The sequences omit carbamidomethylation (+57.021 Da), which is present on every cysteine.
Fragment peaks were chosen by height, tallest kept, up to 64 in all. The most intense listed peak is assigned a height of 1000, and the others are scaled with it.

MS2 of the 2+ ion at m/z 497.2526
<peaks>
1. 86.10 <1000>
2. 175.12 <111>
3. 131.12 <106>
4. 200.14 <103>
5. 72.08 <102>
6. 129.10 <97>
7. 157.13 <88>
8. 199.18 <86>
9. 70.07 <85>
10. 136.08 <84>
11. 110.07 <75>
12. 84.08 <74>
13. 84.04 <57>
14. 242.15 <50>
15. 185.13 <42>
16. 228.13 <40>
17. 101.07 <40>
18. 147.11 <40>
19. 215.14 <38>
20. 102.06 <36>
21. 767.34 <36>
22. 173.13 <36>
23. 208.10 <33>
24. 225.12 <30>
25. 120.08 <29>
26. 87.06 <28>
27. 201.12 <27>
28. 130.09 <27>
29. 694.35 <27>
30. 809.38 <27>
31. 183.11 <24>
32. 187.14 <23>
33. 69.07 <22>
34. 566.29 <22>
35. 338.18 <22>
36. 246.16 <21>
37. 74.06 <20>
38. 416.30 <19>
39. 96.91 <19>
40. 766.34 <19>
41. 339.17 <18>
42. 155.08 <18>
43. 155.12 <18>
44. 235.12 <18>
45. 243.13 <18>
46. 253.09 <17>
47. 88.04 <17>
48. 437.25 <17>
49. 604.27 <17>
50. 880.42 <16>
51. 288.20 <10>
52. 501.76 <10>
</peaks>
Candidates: {"IADQEVYR": 0.99}
Molecular formula: C43H68N12O15 | Error: -2.1 ppm | Share of listed intensity explained: 56% | Order taken from the database: none
What each peak is:
<peaks>
1. 86.10 <1000> [L/I immonium]
2. 175.12 <111> [y1]
3. 131.12 <106> [?]
4. 200.14 <103> [?]
5. 72.08 <102> [V immonium]
6. 129.10 <97> [?]
7. 157.13 <88> [a2]
8. 199.18 <86> [?]
9. 70.07 <85> [?]
10. 136.08 <84> [Y immonium]
11. 110.07 <75> [?]
12. 84.08 <74> [?]
13. 84.04 <57> [E-18 immonium]
14. 242.15 <50> [?]
15. 185.13 <42> [b2]
16. 228.13 <40> [?]
17. 101.07 <40> [Q immonium]
18. 147.11 <40> [?]
19. 215.14 <38> [?]
20. 102.06 <36> [E immonium]
21. 767.34 <36> [?]
22. 173.13 <36> [?]
23. 208.10 <33> [?]
24. 225.12 <30> [?]
25. 120.08 <29> [?]
26. 87.06 <28> [?]
27. 201.12 <27> [?]
28. 130.09 <27> [?]
29. 694.35 <27> [y5]
30. 809.38 <27> [y6]
31. 183.11 <24> [?]
32. 187.14 <23> [?]
33. 69.07 <22> [?]
34. 566.29 <22> [y4]
35. 338.18 <22> [y2]
36. 246.16 <21> [?]
37. 74.06 <20> [?]
38. 416.30 <19> [?]
39. 96.91 <19> [?]
40. 766.34 <19> [?]
41. 339.17 <18> [y5-17^2]
42. 155.08 <18> [?]
43. 155.12 <18> [?]
44. 235.12 <18> [?]
45. 243.13 <18> [?]
46. 253.09 <17> [?]
47. 88.04 <17> [D immonium]
48. 437.25 <17> [y3]
49. 604.27 <17> [?]
50. 880.42 <16> [y7]
51. 288.20 <10> [?]
52. 501.76 <10> [?]
</peaks>

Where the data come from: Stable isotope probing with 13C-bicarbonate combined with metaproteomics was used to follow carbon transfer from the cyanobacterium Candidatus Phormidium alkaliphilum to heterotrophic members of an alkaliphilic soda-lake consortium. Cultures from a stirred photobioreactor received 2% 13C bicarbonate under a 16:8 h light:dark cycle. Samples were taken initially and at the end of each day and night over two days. Experimental condition: organism: cyanobacterial consortium (Candidatus Phormidium alkaliphilum with heterotrophic bacteria); material: cell pellet; treatment: 13C-bicarbonate (2% 13C); setting: stirred photobioreactor, 16:8 h light:dark. Protein digestion was performed with trypsin. Tandem mass spectra were obtained on Q Exactive by means of HCD fragmentation.